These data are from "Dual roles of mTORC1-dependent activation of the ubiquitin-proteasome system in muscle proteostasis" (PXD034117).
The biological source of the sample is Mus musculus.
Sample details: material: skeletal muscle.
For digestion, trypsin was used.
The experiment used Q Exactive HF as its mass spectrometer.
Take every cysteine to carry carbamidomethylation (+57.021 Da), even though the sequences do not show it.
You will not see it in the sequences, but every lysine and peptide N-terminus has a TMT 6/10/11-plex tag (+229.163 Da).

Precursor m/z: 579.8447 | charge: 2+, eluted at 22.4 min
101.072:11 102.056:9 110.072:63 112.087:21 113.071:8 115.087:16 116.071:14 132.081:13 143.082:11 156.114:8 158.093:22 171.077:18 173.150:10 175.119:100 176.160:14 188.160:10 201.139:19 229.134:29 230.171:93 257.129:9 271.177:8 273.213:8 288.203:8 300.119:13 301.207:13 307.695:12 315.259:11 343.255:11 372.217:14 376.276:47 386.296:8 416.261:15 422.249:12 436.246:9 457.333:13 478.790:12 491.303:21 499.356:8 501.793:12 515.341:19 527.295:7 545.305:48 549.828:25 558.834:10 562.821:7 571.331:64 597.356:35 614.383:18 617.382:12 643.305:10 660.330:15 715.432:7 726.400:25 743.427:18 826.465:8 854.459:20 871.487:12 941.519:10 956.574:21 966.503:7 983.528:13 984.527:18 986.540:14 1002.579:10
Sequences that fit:
1. LRDEQLR (prob. 99%)
Modifications: only the fixed ones; Formula: C46[13C]4H88N15[15N]O15; Mass error: +2.5 ppm; Cleavages seen: 6 of 6; Protein's organism: Mus musculus; Order not shown by the fragments: none
Peaks accounted for: 175.119 (y1 +R), 288.203 (y2 +L), 416.261 (y3 +Q), 545.305 (y4 +E), 660.330 (y5 +D), 343.255 (b1 +L), 499.356 (b2 +R), 614.383 (b3 +D), 743.427 (b4 +E), 372.217 (b4++), 871.487 (b5 +Q), 436.246 (b5++), 158.093 (y1-NH3), 271.177 (y2-NH3), 527.295 (y4-H2O), 643.305 (y5-NH3), 597.356 (b3-NH3), 726.400 (b4-NH3), 854.459 (b5-NH3), 315.259 (a1), 715.432 (a4), 571.331 (p-NH3++), 101.072 (immonium Q), 102.056 (immonium E), 112.087 (immonium R-NH3), 230.171 (whole tag)